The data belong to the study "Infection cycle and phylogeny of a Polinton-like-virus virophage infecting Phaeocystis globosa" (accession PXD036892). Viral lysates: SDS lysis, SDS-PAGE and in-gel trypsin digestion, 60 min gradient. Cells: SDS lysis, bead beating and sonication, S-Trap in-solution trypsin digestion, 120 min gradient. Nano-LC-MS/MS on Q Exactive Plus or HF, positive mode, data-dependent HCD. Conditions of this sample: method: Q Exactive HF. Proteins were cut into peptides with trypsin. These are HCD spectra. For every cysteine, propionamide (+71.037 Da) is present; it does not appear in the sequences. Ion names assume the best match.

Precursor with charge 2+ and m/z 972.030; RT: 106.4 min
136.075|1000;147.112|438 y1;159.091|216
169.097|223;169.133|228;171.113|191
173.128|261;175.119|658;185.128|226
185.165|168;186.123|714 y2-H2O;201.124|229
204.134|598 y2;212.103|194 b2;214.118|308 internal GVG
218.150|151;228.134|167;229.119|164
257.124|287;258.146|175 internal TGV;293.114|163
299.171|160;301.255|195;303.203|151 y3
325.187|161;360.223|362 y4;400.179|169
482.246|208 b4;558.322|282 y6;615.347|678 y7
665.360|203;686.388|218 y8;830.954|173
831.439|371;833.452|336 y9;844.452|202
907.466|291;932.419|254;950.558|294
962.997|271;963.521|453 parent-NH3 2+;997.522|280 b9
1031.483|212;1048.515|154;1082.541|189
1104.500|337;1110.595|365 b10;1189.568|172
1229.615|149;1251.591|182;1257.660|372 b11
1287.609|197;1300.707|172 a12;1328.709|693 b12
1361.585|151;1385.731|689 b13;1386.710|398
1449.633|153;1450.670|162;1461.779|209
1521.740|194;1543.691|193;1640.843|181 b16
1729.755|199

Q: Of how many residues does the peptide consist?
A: Length: 19 residues.

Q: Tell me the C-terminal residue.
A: The residue is lysine (K).

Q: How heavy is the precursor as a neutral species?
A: Evaluating 2 × (m/z − 1.00728) gives 1942.045 Da.

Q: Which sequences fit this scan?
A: NPNRPIASFIFAGPTGVGK
Confidence: 99%

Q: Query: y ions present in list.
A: y1, y2, y3, y4, y6, y7, y8 and y9.

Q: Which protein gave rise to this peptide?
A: Clp protease ATP binding subunit (clpC, G9FI96, Phaeocystis antarctica), residues 539 to 557 (other genes whose proteins hold it: 1).

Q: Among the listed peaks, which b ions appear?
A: b2, b4, b9, b10, b11, b12, b13 and b16.

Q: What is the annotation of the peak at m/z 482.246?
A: The m/z 482.246 peak is b4, meaning the first 4 residues (NPNR), charge 1+.